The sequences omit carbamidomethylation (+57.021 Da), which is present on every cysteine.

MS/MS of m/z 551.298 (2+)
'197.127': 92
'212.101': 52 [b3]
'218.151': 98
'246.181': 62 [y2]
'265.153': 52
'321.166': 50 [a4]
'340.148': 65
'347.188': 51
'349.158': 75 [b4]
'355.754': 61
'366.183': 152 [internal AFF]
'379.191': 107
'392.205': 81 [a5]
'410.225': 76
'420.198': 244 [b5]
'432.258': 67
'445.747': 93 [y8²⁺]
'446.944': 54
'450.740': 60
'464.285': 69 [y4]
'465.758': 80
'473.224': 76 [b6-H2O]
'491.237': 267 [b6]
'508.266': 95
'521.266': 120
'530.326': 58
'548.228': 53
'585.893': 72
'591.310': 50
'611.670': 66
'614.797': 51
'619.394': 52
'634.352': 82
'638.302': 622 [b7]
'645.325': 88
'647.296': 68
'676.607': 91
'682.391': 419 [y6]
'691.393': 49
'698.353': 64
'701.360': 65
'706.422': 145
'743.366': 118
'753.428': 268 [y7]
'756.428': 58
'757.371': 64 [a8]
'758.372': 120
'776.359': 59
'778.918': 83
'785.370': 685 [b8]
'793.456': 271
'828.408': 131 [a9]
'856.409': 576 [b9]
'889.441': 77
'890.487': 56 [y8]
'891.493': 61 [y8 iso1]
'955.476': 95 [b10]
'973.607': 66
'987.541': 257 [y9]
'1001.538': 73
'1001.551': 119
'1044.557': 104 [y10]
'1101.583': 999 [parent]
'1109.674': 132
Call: GGPHAAFFAVK (99%)
Mods: none
Formula: C53H76N14O12
Share of listed intensity explained: 63%
Protein: Glycine dehydrogenase (decarboxylating), mitochondrial (Gldc, Q91W43)
Location: 332-342
Species: Mus musculus
Measured neutral mass: 1100.581 Da
Order not fixed by the main ion series: none

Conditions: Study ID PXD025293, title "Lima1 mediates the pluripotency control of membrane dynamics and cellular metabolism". Origin (species): Mus musculus. Sample conditions: treatment: proximity-dependent biotinylation of Lima1 interactors; extract: anti-biotin antibody enrichment of biotinylated peptides. Protease: trypsin. What were the spectra measured on? timsTOF Pro. The peak lists were processed by MaxQuant, which moves fragments of known charge to their 1+ m/z.